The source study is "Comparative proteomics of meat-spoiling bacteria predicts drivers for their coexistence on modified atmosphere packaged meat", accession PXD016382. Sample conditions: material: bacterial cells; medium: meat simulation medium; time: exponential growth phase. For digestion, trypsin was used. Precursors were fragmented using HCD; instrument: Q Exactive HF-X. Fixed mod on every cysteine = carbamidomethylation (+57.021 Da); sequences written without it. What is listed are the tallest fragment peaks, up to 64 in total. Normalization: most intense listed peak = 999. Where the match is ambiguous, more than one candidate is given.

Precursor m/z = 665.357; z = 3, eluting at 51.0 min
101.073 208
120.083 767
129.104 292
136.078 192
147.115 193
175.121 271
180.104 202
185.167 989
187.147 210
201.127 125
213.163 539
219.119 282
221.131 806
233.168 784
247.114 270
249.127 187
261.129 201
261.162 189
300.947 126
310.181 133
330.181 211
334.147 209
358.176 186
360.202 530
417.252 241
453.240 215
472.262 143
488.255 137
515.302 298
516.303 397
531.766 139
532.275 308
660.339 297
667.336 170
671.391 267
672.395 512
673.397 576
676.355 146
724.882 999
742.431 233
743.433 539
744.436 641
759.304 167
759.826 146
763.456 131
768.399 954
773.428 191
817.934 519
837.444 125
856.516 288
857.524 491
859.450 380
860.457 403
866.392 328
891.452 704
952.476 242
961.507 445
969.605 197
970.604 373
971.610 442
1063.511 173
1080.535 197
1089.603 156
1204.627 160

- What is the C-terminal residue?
  Arginine (R)

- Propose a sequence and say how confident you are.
  VLM[+15.9949]VSPFDKTSLQDIER (prob. 99%)

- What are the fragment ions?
  101.073 Imm-Q, 120.083 Imm-F, 175.121 y1, 185.167 a2, 201.127 int(SL), 213.163 b2, 219.119 int(M[+15.9949]V-CO), 247.114 int(M[+15.9949]V), 261.129 int(LM[+15.9949]), 334.147 int(M[+15.9949]VS), 360.202 b3, 417.252 y3, 488.255 int(PFDK), 532.275 y4, 660.339 y5, 676.355 y11++, 724.882 y12++, 768.399 y13++, 773.428 y6, 817.934 y14++, 837.444 b15-NH3++, 859.450 y15-CH4SO++, 860.457 y7, 891.452 y15++, 961.507 y8, 1089.603 y9, 1204.627 y10